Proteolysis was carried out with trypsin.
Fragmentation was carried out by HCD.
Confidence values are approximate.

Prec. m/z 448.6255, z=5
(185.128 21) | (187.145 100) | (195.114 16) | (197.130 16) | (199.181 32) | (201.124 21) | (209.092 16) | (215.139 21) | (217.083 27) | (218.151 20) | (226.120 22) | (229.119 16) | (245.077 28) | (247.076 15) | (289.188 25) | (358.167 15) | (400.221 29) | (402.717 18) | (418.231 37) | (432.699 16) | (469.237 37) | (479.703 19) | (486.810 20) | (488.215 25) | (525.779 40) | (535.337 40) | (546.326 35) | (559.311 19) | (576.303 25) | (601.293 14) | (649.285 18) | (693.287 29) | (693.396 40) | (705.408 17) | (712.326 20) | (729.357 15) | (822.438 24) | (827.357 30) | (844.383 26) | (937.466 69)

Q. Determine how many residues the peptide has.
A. 19 residues.

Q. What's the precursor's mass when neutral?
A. 2238.091 Da, found by subtracting 1.00728 from the m/z and multiplying the difference by 5.

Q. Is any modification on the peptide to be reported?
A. None.

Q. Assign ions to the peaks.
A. internal IT-CO at 187.145, internal IT-H2O at 197.130, y2-NH3+ at 201.124, internal IT at 215.139, internal DE-CO at 217.083, y2+ at 218.151, internal LD at 229.119, internal DE at 245.077, b2+ at 247.076, y3+ at 289.188, y4-H2O+ at 400.221, y7-H2O++ at 402.717, y4+ at 418.231, y8++ at 469.237, b8-NH3++ at 479.703, b8++ at 488.215, y9++ at 525.779, y5+ at 546.326, y10++ at 576.303, y6+ at 693.396, y7+ at 822.438, y8+ at 937.466

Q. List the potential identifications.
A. MDKNKDDQITLDEFKEAAK, probability 0.99

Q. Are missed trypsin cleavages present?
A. Number missed: 3, directly after K3, K5 and K15.

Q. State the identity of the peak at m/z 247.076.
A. m/z: 247.076 | Ion: b2+ | Description: the first 2 residues (MD), charge 1+

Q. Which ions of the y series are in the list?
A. y2, y3, y4, y5, y6, y7, y8, y9 and y10.